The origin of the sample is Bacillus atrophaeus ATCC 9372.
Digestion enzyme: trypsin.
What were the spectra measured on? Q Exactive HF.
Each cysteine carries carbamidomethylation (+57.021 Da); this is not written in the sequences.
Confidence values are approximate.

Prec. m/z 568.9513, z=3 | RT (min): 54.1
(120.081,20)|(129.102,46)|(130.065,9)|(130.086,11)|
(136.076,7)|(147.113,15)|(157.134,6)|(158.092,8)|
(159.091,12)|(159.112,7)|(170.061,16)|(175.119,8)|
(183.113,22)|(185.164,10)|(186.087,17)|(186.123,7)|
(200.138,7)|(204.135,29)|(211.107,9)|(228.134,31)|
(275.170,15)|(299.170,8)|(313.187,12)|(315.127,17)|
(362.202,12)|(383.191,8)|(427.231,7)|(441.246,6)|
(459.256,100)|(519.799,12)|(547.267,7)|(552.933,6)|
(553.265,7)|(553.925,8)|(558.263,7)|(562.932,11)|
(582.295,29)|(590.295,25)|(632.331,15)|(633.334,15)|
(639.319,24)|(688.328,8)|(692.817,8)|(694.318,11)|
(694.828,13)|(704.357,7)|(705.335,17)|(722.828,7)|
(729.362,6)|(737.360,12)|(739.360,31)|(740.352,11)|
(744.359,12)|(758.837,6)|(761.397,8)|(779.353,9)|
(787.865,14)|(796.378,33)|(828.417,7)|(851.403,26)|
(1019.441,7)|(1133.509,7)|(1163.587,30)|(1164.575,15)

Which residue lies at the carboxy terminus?
Lysine (K).

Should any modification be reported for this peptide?
Modifications to report: none.

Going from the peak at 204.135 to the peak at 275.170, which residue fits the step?
Subtraction gives 71.035, which matches the residue mass of alanine (A) (71.037).

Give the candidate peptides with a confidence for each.
  INAENPSKNFMPSAGK | 99%

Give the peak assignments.
y1+ at 147.113, y2+ at 204.135, y3+ at 275.170, y4+ at 362.202, y5+ at 459.256, y6+ at 590.295, y7+ at 737.360, y8+ at 851.403, y11+ at 1163.587, y11++ at 582.295, y14++ at 739.360, y15++ at 796.378, b2+ at 228.134, b3+ at 299.170, y1-H2O+ at 129.102, y1-NH3+ at 130.086, y2-H2O+ at 186.123, y5-H2O+ at 441.246, y13-H2O++ at 694.828, y15-NH3++ at 787.865, b2-NH3+ at 211.107, a2+ at 200.138, int(NA-CO) at 158.092, int(NA) at 186.087, int(PSK) at 313.187, int(NAE) at 315.127, int(NPSK) at 427.231, int(PSKNFM) at 705.335, immonium F at 120.081

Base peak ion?
The identity of the m/z 459.256 peak is y5+: the last 5 residues (PSAGK), charge 1+.

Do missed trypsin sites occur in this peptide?
Cleavage did not occur after K8; the total is 1.